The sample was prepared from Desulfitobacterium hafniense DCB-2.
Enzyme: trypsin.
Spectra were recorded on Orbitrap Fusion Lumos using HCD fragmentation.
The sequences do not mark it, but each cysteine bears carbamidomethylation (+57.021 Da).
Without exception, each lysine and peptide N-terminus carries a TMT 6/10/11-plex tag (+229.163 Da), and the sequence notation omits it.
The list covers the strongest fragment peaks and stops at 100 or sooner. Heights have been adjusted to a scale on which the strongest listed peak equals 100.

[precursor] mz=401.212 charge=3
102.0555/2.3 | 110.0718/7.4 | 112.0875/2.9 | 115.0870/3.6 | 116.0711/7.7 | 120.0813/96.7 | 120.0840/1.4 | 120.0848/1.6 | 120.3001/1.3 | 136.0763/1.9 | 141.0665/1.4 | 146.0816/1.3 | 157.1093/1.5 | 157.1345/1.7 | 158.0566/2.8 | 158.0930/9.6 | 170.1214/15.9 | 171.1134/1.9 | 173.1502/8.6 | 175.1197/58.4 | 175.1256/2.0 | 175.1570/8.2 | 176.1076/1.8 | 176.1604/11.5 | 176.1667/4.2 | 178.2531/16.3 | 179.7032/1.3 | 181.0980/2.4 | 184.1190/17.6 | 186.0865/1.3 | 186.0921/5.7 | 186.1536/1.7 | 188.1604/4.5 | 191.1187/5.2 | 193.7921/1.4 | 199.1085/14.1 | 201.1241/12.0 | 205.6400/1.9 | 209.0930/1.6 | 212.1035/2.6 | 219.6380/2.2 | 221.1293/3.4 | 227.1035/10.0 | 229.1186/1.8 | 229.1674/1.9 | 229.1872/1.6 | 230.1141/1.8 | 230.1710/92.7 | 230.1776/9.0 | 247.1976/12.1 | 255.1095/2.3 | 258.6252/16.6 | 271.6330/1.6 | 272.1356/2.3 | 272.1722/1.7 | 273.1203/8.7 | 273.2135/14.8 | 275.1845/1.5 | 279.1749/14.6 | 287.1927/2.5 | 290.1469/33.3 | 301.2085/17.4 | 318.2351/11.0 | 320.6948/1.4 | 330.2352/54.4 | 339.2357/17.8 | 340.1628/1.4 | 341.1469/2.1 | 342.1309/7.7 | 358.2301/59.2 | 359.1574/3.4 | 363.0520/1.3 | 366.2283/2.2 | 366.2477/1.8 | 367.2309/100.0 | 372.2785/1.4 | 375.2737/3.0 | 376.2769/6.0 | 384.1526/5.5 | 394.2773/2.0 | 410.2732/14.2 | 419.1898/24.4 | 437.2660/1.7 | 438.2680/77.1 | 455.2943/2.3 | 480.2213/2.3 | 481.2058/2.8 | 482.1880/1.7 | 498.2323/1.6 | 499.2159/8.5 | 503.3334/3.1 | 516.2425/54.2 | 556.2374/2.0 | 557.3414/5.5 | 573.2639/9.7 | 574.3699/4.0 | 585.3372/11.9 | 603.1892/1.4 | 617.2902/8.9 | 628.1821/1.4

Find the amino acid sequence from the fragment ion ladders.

The precursor ion at m/z 401.212 carries charge 3+, so its neutral mass is 1200.614 Da.

y series read C-terminus first; origin at water plus a proton (19.018):
y1 175.1197: +156.1019 = R
y2 290.1469: +115.0272 = D
y3 419.1898: +129.0429 = E
y4 516.2425: +97.0527 = P
y5 617.2902: +101.0477 = T
Difference between MH+ and the last y ion: 584.33 = unidentified residues

b series, N-terminal residue first, counted from a proton (1.007):
b1 367.2309: +366.2236 = H with the terminal +229.16
b2 438.2680: +71.0371 = A
b3 585.3372: +147.0692 = F

The matched sequence, HAFTPEDR, has a theoretical mass of 1200.609 Da.

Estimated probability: 0.99
Fragment ions: immonium E (102.0555), immonium H (110.0718), immonium R-NH3 (112.0875), immonium F (120.0813), y1-H2O (157.1093), y1-NH3 (158.0930), int. TP-CO (171.1134), y1 (175.1197), int. TP-H2O (181.0980), b1^2 (184.1190), int. TP (199.1085), int. PE-H2O (209.0930), b2^2 (219.6380), int. PE (227.1035), whole tag (230.1710), y4^2 (258.6252), y2-H2O (272.1356), y2-NH3 (273.1203), y2 (290.1469), a1 (339.2357), int. PED (342.1309), b1 (367.2309), a2 (410.2732), y3 (419.1898), b2 (438.2680), y4-H2O (498.2323), y4-NH3 (499.2159), y4 (516.2425), a3 (557.3414), b3 (585.3372), y5 (617.2902)